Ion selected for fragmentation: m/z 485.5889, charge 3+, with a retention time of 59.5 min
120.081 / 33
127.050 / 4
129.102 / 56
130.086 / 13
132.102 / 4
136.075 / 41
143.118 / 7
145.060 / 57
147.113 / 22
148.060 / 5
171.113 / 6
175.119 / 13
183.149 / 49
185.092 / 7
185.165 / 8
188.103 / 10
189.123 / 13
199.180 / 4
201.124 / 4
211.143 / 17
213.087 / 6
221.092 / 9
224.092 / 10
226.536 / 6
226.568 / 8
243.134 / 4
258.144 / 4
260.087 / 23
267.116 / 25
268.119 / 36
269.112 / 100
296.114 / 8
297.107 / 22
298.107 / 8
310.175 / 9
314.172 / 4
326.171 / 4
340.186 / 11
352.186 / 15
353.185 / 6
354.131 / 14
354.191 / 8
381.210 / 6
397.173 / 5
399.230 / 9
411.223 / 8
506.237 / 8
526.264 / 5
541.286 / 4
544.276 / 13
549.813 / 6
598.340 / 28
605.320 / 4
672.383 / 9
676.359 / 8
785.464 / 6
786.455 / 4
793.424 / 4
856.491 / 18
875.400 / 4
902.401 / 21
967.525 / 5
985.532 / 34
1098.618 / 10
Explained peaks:
y(1)	147.113
y(2)	310.175
y(3)	381.210
y(4)	544.276
y(7)	856.491
y(8)	985.532
y(9)	1098.618
y(9)(2+)	549.813
y(10)(2+)	598.340
y(10)(3+)	399.230
b(2)	145.060
b(3)	260.087
y(1)-H2O	129.102
y(1)-NH3	130.086
y(4)-H2O	526.264
y(8)-H2O	967.525
b(2)-H2O	127.050
IEA internal	314.172
DPI internal	326.171
PIE internal	340.186
PIEA internal	411.223
Y immonium	136.075
First choice: SGDPIEALKYAYK [almost certain, 99%]
Formula: C67H103N15O21
Calculated mass: 1453.7453 Da
Precursor error: -0.3 ppm
Share of listed intensity explained: 41%
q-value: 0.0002
Taxon: Fervidobacterium pennivorans
Neutral mass: 1453.745 Da
Residues whose order the peaks leave open: S1-G2, A7-K9

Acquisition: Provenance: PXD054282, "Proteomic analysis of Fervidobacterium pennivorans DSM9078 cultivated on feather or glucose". Material from Fervidobacterium pennivorans DSM 9078 was analysed. Experimental condition: strain: DSM 9078; genome: CP003260. Digestion enzyme: trypsin. The data come from Orbitrap Exploris 480.